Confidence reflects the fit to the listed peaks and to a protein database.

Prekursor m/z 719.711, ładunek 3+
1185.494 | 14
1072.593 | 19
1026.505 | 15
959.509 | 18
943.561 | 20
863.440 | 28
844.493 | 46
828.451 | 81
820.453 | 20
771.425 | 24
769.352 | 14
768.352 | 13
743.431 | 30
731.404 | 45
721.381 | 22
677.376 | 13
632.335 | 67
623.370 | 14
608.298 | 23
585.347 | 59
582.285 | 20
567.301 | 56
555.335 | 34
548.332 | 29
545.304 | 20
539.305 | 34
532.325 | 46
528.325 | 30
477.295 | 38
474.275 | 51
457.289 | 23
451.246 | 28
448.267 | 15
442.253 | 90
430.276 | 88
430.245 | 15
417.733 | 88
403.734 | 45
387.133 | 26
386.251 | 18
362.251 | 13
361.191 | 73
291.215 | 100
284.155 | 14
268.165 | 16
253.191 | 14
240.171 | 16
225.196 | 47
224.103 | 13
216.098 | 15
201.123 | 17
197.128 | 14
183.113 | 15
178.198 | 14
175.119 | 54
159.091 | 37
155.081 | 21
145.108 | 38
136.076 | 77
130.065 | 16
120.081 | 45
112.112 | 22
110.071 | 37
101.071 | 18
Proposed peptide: [iTRAQ4plex]-QLAAGWGPC[Carbamidomethyl]EVLVSN[Deamidated]ALAR - 0.99
PTMs: an iTRAQ 4-plex tag on the N-terminus, carbamidomethylation on C9 and deamidation on N15
Molecular formula: C92[13C]3H153N26[15N]O28S
Calculated mass: 2156.1170 Da
Matched intensity: 35%
Organism: Mus musculus
Neutral mass: 2156.111 Da
Residues whose order the peaks leave open: Q1-L2, P8-C9, A16-A18
Matched peaks:
101.071 imm(Q)
145.108 cleaved tag
159.091 imm(W)
175.119 y1
386.251 b2
387.133 PC[Carbamidomethyl]E internal
430.276 y4
457.289 b3
528.325 b4
545.304 y5
585.347 b5
632.335 y6
731.404 y7
743.431 a6
771.425 b6
828.451 b7
844.493 y8
943.561 y9
1072.593 y10

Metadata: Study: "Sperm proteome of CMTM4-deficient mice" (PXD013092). Sample origin: Mus musculus. Conditions of this sample: material: sperm; itraq mix: Cmtm4 knockout and wild type. Protein digestion was performed with trypsin. Acquired on Q Exactive.